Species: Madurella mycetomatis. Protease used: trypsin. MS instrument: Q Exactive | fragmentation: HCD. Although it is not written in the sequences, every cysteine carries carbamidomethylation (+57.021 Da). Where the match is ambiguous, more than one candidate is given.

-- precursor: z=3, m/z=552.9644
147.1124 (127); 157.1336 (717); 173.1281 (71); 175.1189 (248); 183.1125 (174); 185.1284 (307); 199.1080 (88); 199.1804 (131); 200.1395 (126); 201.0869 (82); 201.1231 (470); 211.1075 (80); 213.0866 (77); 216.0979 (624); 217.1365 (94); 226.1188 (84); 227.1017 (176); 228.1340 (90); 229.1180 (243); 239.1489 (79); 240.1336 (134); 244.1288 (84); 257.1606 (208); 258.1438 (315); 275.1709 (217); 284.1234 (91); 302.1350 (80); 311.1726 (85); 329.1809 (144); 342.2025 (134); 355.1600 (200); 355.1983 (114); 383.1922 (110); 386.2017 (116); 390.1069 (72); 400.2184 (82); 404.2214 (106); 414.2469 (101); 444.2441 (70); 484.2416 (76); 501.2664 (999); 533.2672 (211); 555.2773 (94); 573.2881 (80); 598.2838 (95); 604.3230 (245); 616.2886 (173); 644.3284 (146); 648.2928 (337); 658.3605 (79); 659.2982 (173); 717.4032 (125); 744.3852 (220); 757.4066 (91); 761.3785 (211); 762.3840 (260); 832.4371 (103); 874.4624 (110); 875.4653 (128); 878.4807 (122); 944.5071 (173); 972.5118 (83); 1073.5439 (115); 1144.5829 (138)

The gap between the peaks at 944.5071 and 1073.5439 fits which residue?
Gap 129.0368: glutamate (E), residue mass 129.0426.

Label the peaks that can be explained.
147.1124 -> y1 +K; 275.1709 -> y2 +Q; 501.2664 -> y4 +PE; 616.2886 -> y5 +D; 744.3852 -> y6 +K; 944.5071 -> y8 +TV; 1073.5439 -> y9 +E; 1144.5829 -> y10 +A; 185.1284 -> b2 +AL; 400.2184 -> b4 +TN; 257.1606 -> y2-H2O; 258.1438 -> y2-NH3; 386.2017 -> y3-H2O; 484.2416 -> y4-NH3; 598.2838 -> y5-H2O; 383.1922 -> b4-NH3; 157.1336 -> a2; 284.1234 -> int. AET-H2O; 302.1350 -> int. AET; 311.1726 -> int. LTN-H2O; 329.1809 -> int. LTN; 355.1600 -> int. PEQ; 444.2441 -> int. TVKD

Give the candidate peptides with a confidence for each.
ALTNLAETVKDPEQK
Confidence: 99%